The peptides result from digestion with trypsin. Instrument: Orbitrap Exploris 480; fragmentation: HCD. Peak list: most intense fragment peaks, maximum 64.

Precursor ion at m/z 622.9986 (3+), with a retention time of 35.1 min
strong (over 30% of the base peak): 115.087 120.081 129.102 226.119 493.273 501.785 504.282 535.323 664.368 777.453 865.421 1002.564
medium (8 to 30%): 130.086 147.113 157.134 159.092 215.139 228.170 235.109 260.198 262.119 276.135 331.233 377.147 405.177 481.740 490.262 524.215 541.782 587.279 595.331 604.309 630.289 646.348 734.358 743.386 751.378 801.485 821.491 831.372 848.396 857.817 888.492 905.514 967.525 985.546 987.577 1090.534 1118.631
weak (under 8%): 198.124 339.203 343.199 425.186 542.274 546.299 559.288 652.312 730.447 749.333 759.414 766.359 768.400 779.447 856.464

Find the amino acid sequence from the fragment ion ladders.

A neutral mass of 1865.974 Da follows from the precursor at m/z 622.9986 with charge 3+.

y ladder as read from the C-terminus, with water plus a proton (19.018) as the base:
y1 147.113: +128.095 = K
y2 260.198: +113.085 = L/I
y3 331.233: +71.035 = A
y5 535.323: +204.090 = a gap that may be F + G (this step gives no order)
y6 664.368: +129.045 = E
y7 777.453: +113.085 = L/I
y8 905.514: +128.061 = Q
y9 1002.564: +97.050 = P
Taking the last y ion from MH+ leaves 864.42 = a stretch of undetermined residues

b ladder as read from the N-terminus, with a proton (1.007) as the base:
b2 228.170: +227.163 = a gap that may be K + V (this step gives no order)
b3 343.199: +115.029 = D
b4 490.262: +147.063 = F
b5 604.309: +114.047 = N
b6 751.378: +147.069 = F
b7 865.421: +114.043 = N
b9 1090.534: +225.113 = a gap that may be P + Q (this step gives no order)

Putting the steps together: {227.163}DFNFNPQLE{204.090}ALK. This is not a full sequence. L is written for L/I.

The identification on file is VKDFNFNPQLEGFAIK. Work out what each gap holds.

Gap 227.163 -> VK (227.163)
Gap 204.090 -> GF (204.090)
The peptide's calculated mass is 1865.968 Da.

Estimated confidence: firm
Fragment assignments: 120.08 (F immonium), 129.10 (y1-H2O), 130.09 (y1-NH3), 147.11 (y1), 198.12 (internal-PQ-CO), 226.12 (internal-PQ), 228.17 (b2), 260.20 (y2), 262.12 (internal-FN), 276.14 (internal-GFA), 331.23 (y3), 339.20 (internal-PQL), 343.20 (b3), 377.15 (internal-DFN), 405.18 (internal-EGFA), 481.74 (b8^2), 490.26 (b4), 493.27 (y9-NH3^2), 501.79 (y9^2), 524.22 (internal-DFNF), 535.32 (y5), 587.28 (b5-NH3), 604.31 (b5), 664.37 (y6), 734.36 (b6-NH3), 751.38 (b6), 777.45 (y7), 848.40 (b7-NH3), 865.42 (b7), 888.49 (y8-NH3), 905.51 (y8), 985.55 (y9-NH3), 1002.56 (y9), 1090.53 (b9)